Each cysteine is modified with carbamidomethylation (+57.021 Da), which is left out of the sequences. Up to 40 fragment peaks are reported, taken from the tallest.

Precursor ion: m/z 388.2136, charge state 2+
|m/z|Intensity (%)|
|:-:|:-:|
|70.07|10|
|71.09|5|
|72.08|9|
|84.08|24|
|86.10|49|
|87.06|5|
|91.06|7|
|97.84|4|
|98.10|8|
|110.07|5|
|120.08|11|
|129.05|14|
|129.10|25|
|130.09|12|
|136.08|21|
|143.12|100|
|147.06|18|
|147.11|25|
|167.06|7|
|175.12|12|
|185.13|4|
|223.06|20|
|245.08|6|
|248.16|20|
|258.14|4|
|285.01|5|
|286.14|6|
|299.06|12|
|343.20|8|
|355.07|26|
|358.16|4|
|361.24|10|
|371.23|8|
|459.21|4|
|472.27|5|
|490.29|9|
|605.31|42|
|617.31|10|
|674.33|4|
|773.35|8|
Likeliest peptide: AVDELTK (prob. 90%); alternatively VADLETK (prob. 10%)
Different peptides fit this precursor.
Modified residues: none
Theoretical neutral mass: 774.4123 Da
Cleavages seen: 5 of 6
Protein match: Large ribosomal subunit protein uL5 (rplE, A5FMY8)
Location: 56-62
Taxon: Flavobacterium johnsoniae
Termini: one end was not made by the enzyme
Peak labels for the first candidate:
* 147.11 = y(1) +K
* 248.16 = y(2) +T
* 361.24 = y(3) +L
* 490.29 = y(4) +E
* 605.31 = y(5) +D
* 286.14 = b(3) +AVD
* 129.10 = y(1)-H2O
* 130.09 = y(1)-NH3
* 472.27 = y(4)-H2O
* 143.12 = a(2)
* 258.14 = a(3)
* 245.08 = internal DE
* 358.16 = internal DEL
* 459.21 = internal DELT
* 72.08 = imm. V
* 84.08 = imm. K-NH3
* 86.10 = imm. L/I

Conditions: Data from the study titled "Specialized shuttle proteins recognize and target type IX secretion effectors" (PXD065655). Species of origin: Flavobacterium johnsoniae. The sample: strain: CJ1827 (streptomycin-resistant derivative of ATCC 17061); material: cell lysate; medium: Casitone Yeast Extract (CYE); extract: anti-GFP co-immunoprecipitation after DSSO cross-linking. Protease for the digest: trypsin. MS/MS acquired on Q Exactive Plus. These are deconvoluted peaks, so an ion of higher charge, the precursor included, can appear at its 1+ m/z.